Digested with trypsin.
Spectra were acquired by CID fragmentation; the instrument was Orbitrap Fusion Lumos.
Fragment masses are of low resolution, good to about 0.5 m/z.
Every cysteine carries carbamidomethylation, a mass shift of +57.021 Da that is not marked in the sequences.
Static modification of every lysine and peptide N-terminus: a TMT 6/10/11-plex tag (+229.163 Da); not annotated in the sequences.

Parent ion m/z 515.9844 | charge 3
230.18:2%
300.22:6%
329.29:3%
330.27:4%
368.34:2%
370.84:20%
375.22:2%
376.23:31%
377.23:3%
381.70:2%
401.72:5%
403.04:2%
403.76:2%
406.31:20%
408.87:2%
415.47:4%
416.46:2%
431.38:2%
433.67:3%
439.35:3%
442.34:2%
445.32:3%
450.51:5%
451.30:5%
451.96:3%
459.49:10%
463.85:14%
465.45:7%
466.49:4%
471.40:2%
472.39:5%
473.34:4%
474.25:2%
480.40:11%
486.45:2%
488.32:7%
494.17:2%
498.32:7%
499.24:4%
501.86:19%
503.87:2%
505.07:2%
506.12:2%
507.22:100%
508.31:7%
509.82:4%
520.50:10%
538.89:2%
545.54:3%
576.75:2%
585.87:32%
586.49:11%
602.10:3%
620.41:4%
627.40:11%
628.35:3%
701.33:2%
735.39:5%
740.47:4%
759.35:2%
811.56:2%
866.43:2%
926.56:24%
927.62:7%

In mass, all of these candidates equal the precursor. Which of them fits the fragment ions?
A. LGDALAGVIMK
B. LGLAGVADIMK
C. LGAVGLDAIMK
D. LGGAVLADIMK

D, peptide LGGAVLADIMK. The b and y ions that match come to 7 for A, 10 for B, 10 for C and 13 for D.

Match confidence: high, 99%
Fragment ions: b6^2+ at 370.84, y1 at 376.23, y1 isotope at 377.23, b7^2+ at 406.31, b3-18 at 439.35, b8^2+ at 463.85, y2 at 507.22, y2 isotope at 508.31, y7^2+ at 509.82, b9^2+ at 520.50, b10^2+ at 585.87, y3 at 620.41, b5 at 627.40, b5 isotope at 628.35, y4 at 735.39, b6 at 740.47, b7 at 811.56, b8 at 926.56, b8 isotope at 927.62